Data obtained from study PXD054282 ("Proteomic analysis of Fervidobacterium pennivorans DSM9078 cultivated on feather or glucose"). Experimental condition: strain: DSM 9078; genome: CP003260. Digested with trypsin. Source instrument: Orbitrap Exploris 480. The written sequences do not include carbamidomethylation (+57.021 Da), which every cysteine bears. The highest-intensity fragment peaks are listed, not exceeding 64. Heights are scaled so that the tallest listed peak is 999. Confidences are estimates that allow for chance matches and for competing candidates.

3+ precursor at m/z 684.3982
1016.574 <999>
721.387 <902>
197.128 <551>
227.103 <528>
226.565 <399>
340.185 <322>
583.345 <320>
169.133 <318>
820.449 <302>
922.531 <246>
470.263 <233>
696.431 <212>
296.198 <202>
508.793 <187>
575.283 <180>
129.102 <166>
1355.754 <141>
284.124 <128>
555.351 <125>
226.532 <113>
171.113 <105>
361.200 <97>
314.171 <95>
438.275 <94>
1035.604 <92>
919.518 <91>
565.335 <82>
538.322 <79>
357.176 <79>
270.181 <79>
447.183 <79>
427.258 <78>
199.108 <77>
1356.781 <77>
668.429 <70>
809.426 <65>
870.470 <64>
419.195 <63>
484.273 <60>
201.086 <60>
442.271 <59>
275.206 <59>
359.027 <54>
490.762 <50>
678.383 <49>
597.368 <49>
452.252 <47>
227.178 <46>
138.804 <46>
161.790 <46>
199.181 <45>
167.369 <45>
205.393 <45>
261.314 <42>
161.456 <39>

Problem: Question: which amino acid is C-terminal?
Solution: Lysine, written K.

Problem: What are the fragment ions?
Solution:
1016.57: y9
721.39: y6
197.13: int. PV
227.10: int. PE
340.19: int. LPE
583.35: b6
169.13: int. PV-CO
820.45: y7
922.53: b9
470.26: b5
696.43: b7
296.20: int. PVV
508.79: y9(2+)
575.28: int. PADYK
129.10: y1-H2O
1355.75: y12
284.12: int. PAD
555.35: a6
171.11: b2
361.20: y6(2+)
314.17: int. AEI
438.28: y3
1035.60: b10
919.52: y8
565.34: y10(2+)
357.18: int. GVAE
270.18: b3
427.26: int. AEIL
199.11: int. PE-CO
668.43: a7
201.09: int. AE
275.21: y2
678.38: y12(2+)
452.25: b5-H2O
227.18: int. IL
199.18: int. IL-CO

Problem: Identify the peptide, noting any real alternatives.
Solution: IGVAEILPEIPVVPADYKK
Conf.: 0.99